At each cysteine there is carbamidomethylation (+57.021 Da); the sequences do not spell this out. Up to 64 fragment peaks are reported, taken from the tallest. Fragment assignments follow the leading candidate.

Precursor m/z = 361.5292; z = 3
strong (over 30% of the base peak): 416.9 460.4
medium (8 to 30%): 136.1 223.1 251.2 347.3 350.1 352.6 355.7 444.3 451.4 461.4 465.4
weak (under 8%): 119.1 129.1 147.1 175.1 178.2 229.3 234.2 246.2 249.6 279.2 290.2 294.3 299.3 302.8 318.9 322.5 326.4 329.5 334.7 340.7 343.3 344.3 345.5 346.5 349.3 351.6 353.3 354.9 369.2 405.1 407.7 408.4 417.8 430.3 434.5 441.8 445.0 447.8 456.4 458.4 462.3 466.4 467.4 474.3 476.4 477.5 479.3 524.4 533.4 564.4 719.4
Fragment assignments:
y1 +K: 147.1
y2 +S: 234.2
y3 +L: 347.3
y4 +E: 476.4
y5^2 +K: 302.8
y7^2 +ID: 416.9
y8^2 +S: 460.4
b2 +YS: 251.2
b4 +ID: 479.3
y8-H2O^2: 451.4
a2: 223.1
p-H2O^3: 355.7
imm Y: 136.1
Rank 1: YSIDKELSK
Estimated confidence: 99%
Molecular formula: C48H79N11O17
Precursor mass error: +0.2 ppm
Intensity explained: 58%
Protein match: RING-type E3 ubiquitin transferase (CGI_10007125, K1R9W0)
Location: 45-53
Species: Magallana gigas
Order not shown by the fragments: I3-D4

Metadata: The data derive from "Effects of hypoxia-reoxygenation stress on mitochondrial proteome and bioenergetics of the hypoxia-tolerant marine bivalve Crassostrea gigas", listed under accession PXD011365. Sample: Magallana gigas. Sample conditions: material: gill mitochondria; extract: phosphoprotein-enriched mitochondrial proteins. Proteolytic enzyme: trypsin. Expect fragment mass errors of up to 0.5 m/z.